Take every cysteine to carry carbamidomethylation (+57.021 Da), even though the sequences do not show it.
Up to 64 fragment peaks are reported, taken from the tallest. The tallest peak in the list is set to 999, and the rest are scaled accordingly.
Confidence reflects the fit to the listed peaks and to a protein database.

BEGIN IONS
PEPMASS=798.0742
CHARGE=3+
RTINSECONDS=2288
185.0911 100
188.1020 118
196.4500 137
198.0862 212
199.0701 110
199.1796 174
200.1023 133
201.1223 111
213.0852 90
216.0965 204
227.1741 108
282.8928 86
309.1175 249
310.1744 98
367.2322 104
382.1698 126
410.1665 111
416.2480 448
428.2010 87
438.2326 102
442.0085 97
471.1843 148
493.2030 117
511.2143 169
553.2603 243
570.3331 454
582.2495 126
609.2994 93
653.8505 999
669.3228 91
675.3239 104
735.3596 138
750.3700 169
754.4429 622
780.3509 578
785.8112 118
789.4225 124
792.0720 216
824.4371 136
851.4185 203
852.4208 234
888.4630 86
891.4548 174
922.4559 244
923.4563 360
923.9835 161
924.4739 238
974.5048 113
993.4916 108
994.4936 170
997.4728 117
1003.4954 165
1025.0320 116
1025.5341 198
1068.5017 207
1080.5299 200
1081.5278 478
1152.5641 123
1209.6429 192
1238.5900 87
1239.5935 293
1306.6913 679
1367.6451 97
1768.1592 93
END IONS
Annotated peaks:
416.2480  y4
754.4429  y7 +PQL
1209.6429  y11
1306.6913  y12 +P
653.8505  y12^2+
824.4371  y17^2+
888.4630  y18^2+ +Q
923.9835  y19^2+ +A
216.0965  b2 +SQ
201.1223  y2-17
198.0862  b2-18
199.0701  b2-17
997.4728  b11-18
1068.5017  b12-18
188.1020  a2
792.0720  precursor-18^3+
185.0911  internal-PD-28
200.1023  internal-QA
213.0852  internal-PD
438.2326  internal-PPDK
553.2603  internal-PPDKD
Assignment: SQTTQAQAGAAAPPDKDPQLPTAK - very likely, 90%
Formula: C101H166N30O37
Calculated mass: 2391.2030 Da
Precursor error: -0.9 ppm
Bonds covered: 8 of 23
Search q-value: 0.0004
Precursor neutral mass: 2391.201 Da
Peptide ends: one end was not made by the enzyme
Residues whose order the peaks leave open: S1-Q2, T3-Q5, A8-A12, P14-D17, P18-L20, P21-K24

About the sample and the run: Organism: Sparus aurata. Sample conditions: material: skin mucus; treatment: hypoxia. The protease here was trypsin. Source instrument: Q Exactive.